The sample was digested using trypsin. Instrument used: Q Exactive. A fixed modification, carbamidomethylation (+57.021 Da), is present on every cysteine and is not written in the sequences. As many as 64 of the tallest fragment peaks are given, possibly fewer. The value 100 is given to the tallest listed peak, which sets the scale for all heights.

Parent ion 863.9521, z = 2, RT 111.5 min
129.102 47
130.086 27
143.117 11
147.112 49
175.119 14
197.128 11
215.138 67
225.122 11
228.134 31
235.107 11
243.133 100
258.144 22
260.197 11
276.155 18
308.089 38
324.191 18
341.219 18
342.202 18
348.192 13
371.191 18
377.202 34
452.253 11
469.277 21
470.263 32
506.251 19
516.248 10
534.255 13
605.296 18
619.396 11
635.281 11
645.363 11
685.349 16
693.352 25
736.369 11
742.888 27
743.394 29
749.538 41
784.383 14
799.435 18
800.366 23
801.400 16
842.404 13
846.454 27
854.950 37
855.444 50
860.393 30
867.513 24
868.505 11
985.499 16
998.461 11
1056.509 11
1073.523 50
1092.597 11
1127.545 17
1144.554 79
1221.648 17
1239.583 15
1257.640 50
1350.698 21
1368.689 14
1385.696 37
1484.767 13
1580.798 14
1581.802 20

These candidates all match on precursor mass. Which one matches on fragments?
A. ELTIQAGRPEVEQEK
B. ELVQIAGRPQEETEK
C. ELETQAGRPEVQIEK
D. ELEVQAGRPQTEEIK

ELVQIAGRPQEETEK, option B.

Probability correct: 0.99
Labelled peaks: 129.102 y(1)-H2O+, 130.086 y(1)-NH3+, 147.112 y(1)+, 215.138 a(2)+, 225.122 b(2)-H2O+, 228.134 int(VQ), 243.133 b(2)+, 258.144 y(2)-H2O+, 276.155 y(2)+, 324.191 b(3)-H2O+, 341.219 int(LVQ), 342.202 b(3)+, 377.202 y(3)+, 452.253 b(4)-H2O+, 470.263 b(4)+, 506.251 y(4)+, 635.281 y(5)+, 693.352 y(12)++, 742.888 y(13)++, 743.394 y(13)++ M+1, 799.435 y(14)++, 854.950 prec-H2O++, 855.444 prec-NH3++, 860.393 y(7)+, 867.513 b(8)+, 1056.509 y(9)-NH3+, 1073.523 y(9)+, 1092.597 b(10)+, 1127.545 y(10)-NH3+, 1144.554 y(10)+, 1221.648 b(11)+, 1257.640 y(11)+, 1350.698 b(12)+, 1368.689 y(12)-NH3+, 1385.696 y(12)+, 1484.767 y(13)+, 1580.798 b(14)+, 1581.802 b(14)+ M+1